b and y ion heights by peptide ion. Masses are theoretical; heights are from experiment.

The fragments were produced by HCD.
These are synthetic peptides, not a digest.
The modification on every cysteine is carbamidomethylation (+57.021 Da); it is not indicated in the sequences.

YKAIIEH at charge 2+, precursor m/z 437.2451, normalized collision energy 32
- 156.077,100.0 <y(1)>
- 285.119,43.0 <y(2)>
- 292.166,16.0 <b(2)>
- 355.713,23.0 <y(6)^2>
- 363.203,9.0 <b(3)>
- 398.203,33.0 <y(3)>
- 476.287,2.0 <b(4)>
- 511.287,18.0 <y(4)>
- 582.325,70.0 <y(5)>
- 710.420,11.0 <y(6)>
- 718.413,1.0 <b(6)>

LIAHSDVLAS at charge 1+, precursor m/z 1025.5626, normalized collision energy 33
- 227.175,10.0 <b(2)>
- 298.213,4.0 <b(3)>
- 435.271,40.0 <b(4)>
- 522.303,23.0 <b(5)>
- 637.330,100.0 <b(6)>
- 728.357,15.0 <y(7)>
- 736.399,81.0 <b(7)>
- 799.394,4.0 <y(8)>
- 849.483,29.0 <b(8)>
- 920.520,11.0 <b(9)>

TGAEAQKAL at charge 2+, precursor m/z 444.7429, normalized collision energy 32
- 132.102,17.0 <y(1)>
- 159.076,100.0 <b(2)>
- 203.139,8.0 <y(2)>
- 230.114,28.0 <b(3)>
- 331.234,35.0 <y(3)>
- 359.156,9.0 <b(4)>
- 379.196,3.0 <b(8)^2>
- 430.193,6.0 <b(5)>
- 459.293,9.0 <y(4)>
- 530.330,27.0 <y(5)>
- 659.372,16.0 <y(6)>
- 730.409,11.0 <y(7)>
- 757.384,8.0 <b(8)>
- 787.431,13.0 <y(8)>

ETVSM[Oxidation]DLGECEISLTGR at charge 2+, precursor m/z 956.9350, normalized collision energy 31
- 175.119,6.0 <y(1)>
- 231.098,4.0 <b(2)>
- 232.140,18.0 <y(2)>
- 330.166,4.0 <b(3)>
- 333.188,23.0 <y(3)>
- 446.272,5.0 <y(4)>
- 533.304,45.0 <y(5)>
- 646.388,5.0 <y(6)>
- 679.260,4.0 <b(6)>
- 775.431,5.0 <y(7)>
- 792.344,7.0 <b(7)>
- 935.461,31.0 <y(8)>
- 1064.504,18.0 <y(9)>
- 1121.526,100.0 <y(10)>
- 1234.610,24.0 <y(11)>
- 1349.637,34.0 <y(12)>
- 1583.704,11.0 <y(14)>

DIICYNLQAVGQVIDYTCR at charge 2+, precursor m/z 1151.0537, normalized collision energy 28
- 175.119,4.0 <y(1)>
- 229.118,9.0 <b(2)>
- 335.150,9.0 <y(2)>
- 342.202,8.0 <b(3)>
- 436.197,24.0 <y(3)>
- 502.233,9.0 <b(4)>
- 599.261,22.0 <y(4)>
- 665.296,7.0 <b(5)>
- 714.288,39.0 <y(5)>
- 779.339,13.0 <b(6)>
- 827.372,28.0 <y(6)>
- 892.423,26.0 <b(7)>
- 900.441,1.0 <y(15)^2>
- 926.440,21.0 <y(7)>
- 980.456,3.0 <y(16)^2>
- 1020.482,9.0 <b(8)>
- 1036.998,3.0 <y(17)^2>
- 1054.499,9.0 <y(8)>
- 1091.519,18.0 <b(9)>
- 1111.520,100.0 <y(9)>
- 1190.587,10.0 <b(10)>
- 1210.589,37.0 <y(10)>
- 1247.609,1.0 <b(11)>
- 1281.626,42.0 <y(11)>
- 1409.684,22.0 <y(12)>
- 1474.736,4.0 <b(13)>
- 1522.768,11.0 <y(13)>
- 1636.811,8.0 <y(14)>

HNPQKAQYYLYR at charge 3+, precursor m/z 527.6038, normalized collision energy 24
- 175.119,2.0 <y(1)>
- 252.109,46.0 <b(2)>
- 338.182,3.0 <y(2)>
- 338.680,5.0 <b(6)^2>
- 402.709,4.0 <b(7)^2>
- 451.266,5.0 <y(3)>
- 477.220,5.0 <b(4)>
- 484.241,3.0 <b(8)^2>
- 552.795,4.0 <y(8)^2>
- 565.773,1.0 <b(9)^2>
- 605.315,3.0 <b(5)>
- 614.330,12.0 <y(4)>
- 616.825,3.0 <y(9)^2>
- 622.315,2.0 <b(10)^2>
- 665.351,100.0 <y(10)^2>
- 722.373,33.0 <y(11)^2>
- 777.393,15.0 <y(5)>
- 905.452,9.0 <y(6)>
- 976.489,9.0 <y(7)>
- 1104.584,4.0 <y(8)>

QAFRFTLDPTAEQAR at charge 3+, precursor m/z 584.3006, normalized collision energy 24
- 175.119,2.0 <y(1)>
- 200.103,3.0 <b(2)>
- 246.156,2.0 <y(2)>
- 287.651,2.0 <y(5)^2>
- 374.215,5.0 <y(3)>
- 376.198,4.0 <b(6)^2>
- 386.701,100.0 <y(7)^2>
- 432.740,3.0 <b(7)^2>
- 444.215,16.0 <y(8)^2>
- 490.253,15.0 <b(8)^2>
- 503.257,14.0 <y(4)>
- 538.780,3.0 <b(9)^2>
- 574.294,24.0 <y(5)>
- 589.304,3.0 <b(10)^2>
- 675.342,11.0 <y(6)>
- 702.865,1.0 <y(12)^2>
- 751.389,5.0 <b(6)>
- 772.395,40.0 <y(7)>
- 776.399,10.0 <y(13)^2>
- 811.918,3.0 <y(14)^2>
- 864.473,6.0 <b(7)>
- 887.422,8.0 <y(8)>
- 979.500,21.0 <b(8)>

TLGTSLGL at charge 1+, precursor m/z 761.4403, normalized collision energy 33
- 132.102,7.0 <y(1)>
- 189.123,45.0 <y(2)>
- 215.139,100.0 <b(2)>
- 272.160,85.0 <b(3)>
- 302.207,31.0 <y(3)>
- 373.208,35.0 <b(4)>
- 389.239,22.0 <y(4)>
- 460.240,32.0 <b(5)>
- 490.287,7.0 <y(5)>
- 547.309,14.0 <y(6)>
- 573.324,19.0 <b(6)>
- 630.346,6.0 <b(7)>
- 660.393,5.0 <y(7)>

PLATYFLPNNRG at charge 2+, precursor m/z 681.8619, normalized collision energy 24
- 211.144,47.0 <b(2)>
- 282.181,42.0 <b(3)>
- 346.183,2.0 <y(3)>
- 383.229,24.0 <b(4)>
- 460.226,3.0 <y(4)>
- 546.292,19.0 <b(5)>
- 557.279,100.0 <y(5)>
- 633.336,2.0 <y(11)^2>
- 644.346,3.0 <b(11)^2>
- 670.363,39.0 <y(6)>
- 693.361,19.0 <b(6)>
- 806.445,16.0 <b(7)>
- 817.432,58.0 <y(7)>
- 980.495,32.0 <y(8)>
- 1081.542,28.0 <y(9)>
- 1152.580,43.0 <y(10)>
- 1265.664,5.0 <y(11)>

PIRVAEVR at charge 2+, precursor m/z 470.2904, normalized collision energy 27
- 175.119,9.0 <y(1)>
- 211.144,1.0 <b(2)>
- 274.187,53.0 <y(2)>
- 333.700,3.0 <b(6)^2>
- 365.222,1.0 <y(6)^2>
- 367.245,2.0 <b(3)>
- 474.267,1.0 <y(4)>
- 537.351,2.0 <b(5)>
- 573.336,5.0 <y(5)>
- 666.393,100.0 <b(6)>
- 765.462,7.0 <b(7)>